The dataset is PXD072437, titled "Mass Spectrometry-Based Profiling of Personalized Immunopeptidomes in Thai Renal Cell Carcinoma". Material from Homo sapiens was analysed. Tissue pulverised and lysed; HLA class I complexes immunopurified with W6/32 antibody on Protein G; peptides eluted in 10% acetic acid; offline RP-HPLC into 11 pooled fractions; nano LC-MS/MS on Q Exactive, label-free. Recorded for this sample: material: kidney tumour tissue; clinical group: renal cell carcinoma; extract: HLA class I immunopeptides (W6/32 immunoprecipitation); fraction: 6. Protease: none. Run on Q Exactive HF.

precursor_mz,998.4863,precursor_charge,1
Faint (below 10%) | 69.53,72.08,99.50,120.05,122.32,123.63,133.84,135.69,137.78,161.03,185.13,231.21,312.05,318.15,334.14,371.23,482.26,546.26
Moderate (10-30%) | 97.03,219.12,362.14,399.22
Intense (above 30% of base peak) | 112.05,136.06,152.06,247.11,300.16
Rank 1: ALDVM[Oxidation]VSTF
Confidence in the match: very high
PTMs: oxidation on M5
Monoisotopic mass: 997.4790 Da
Mass error: -0.0 ppm
Matched intensity: 20%
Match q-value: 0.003
Organism: Homo sapiens
Peak assignments: 72.08 is immonium V, 185.13 is b2, 300.16 is b3, 371.23 is a4, 399.22 is b4, 482.26 is b5-CH4SO, 546.26 is b5